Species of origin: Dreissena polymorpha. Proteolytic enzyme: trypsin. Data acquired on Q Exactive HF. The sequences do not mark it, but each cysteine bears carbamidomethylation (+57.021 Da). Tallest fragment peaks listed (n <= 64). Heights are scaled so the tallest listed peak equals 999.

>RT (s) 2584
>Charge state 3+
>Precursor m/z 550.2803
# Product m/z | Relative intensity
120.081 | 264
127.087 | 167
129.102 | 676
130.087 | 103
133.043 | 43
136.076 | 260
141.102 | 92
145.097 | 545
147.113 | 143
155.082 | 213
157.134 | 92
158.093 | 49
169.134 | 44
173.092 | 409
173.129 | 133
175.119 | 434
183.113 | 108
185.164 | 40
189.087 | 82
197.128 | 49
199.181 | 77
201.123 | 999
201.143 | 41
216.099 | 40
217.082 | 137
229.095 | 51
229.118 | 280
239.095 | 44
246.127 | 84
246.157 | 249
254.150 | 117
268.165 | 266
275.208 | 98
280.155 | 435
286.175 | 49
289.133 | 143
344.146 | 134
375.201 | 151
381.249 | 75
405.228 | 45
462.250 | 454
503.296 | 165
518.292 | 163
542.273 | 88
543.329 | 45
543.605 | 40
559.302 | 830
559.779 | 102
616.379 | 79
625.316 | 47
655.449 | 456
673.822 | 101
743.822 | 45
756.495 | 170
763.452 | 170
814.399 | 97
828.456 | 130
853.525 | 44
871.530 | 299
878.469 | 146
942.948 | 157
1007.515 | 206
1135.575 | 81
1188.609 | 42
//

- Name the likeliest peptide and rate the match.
  1. TAINNQEDFLKEAR 99%

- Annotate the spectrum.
  F immonium	120.08
a2	145.10
b2-18	155.08
y1-17	158.09
b2	173.09
y1	175.12
y2	246.16
b3-18	268.17
b3	286.18
y3	375.20
y4	503.30
y9-17(2+)	559.78
y5	616.38
y10(2+)	625.32
y11-17(2+)	673.82
y6	763.45
y7	878.47
y8	1007.52
y9	1135.58
Likely interfering peptide: DLDTPGLLKK (2+), giving y1 147.11, b2 229.12, y2 275.21, b3 344.15, y6 655.45, y7 756.50, y8 871.53